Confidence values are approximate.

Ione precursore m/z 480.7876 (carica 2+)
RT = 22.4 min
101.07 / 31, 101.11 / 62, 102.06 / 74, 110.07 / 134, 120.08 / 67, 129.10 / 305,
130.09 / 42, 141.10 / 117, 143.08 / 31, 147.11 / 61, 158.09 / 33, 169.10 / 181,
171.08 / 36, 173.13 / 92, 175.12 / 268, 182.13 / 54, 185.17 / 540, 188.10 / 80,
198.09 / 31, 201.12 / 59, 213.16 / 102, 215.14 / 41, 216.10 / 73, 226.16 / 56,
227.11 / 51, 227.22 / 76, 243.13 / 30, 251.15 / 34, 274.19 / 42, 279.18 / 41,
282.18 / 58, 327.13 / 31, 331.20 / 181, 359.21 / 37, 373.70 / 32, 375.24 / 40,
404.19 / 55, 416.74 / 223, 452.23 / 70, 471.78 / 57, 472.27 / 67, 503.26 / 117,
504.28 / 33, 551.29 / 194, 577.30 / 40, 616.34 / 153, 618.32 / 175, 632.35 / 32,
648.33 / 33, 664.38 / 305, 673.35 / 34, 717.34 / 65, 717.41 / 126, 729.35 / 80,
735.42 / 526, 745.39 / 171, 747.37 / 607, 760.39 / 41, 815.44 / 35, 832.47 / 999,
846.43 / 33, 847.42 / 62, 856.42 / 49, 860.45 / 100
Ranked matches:
1. KPAIVNYR (99%)
Modified residues: none | Molecular formula: C44H73N13O11 | Monoisotopic mass: 959.5553 Da | Mass error: +5.6 ppm | Matched intensity: 39% | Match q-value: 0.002 | Observed mass: 959.561 Da | Residues whose order the peaks leave open: N6-Y7
Annotation:
101.11,a1
158.09,y1-NH3
175.12,y1
226.16,b2
279.18,b3-H2O
282.18,int(PAI)
416.74,y7++
452.23,y3
471.78,precursor-H2O++
472.27,precursor-NH3++
551.29,y4
664.38,y5
735.42,y6
815.44,y7-NH3
832.47,y7

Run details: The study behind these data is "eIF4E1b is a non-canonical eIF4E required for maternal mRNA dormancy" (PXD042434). The sample analysed here came from Danio rerio. The proteins underwent trypsin digestion. Fragmented by HCD.